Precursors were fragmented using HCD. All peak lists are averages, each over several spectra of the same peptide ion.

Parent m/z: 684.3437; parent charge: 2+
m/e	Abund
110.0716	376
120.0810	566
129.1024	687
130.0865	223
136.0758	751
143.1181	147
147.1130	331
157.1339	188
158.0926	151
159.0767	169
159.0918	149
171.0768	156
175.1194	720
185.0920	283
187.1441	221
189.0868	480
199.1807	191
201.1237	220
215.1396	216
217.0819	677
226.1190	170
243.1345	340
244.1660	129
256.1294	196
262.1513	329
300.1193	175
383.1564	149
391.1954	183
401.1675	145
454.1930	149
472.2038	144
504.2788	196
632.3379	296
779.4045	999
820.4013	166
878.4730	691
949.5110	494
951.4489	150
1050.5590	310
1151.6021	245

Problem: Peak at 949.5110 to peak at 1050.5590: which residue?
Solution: Gap: 101.0480 | Match: threonine (T) | Residue mass: 101.0477

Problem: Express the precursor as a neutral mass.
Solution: The m/z less the proton mass (1.00728), all multiplied by 2, is 1366.673 Da.

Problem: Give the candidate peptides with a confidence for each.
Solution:
1) SETTAVFQLESR (confidence 99%)

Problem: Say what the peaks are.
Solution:
120.0810  F immonium
158.0926  y1-NH3
175.1194  y1
189.0868  a2
215.1396  internal-LE-CO
217.0819  b2
243.1345  internal-LE
262.1513  y2
300.1193  b3-H2O
391.1954  y3
401.1675  b4-H2O
472.2038  b5-H2O
504.2788  y4
632.3379  y5
779.4045  y6
878.4730  y7
949.5110  y8
1050.5590  y9
1151.6021  y10

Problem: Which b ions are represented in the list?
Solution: b2.

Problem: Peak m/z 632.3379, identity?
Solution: The ion at m/z 632.3379 is y5, corresponding to the last 5 residues (QLESR), charge 1+.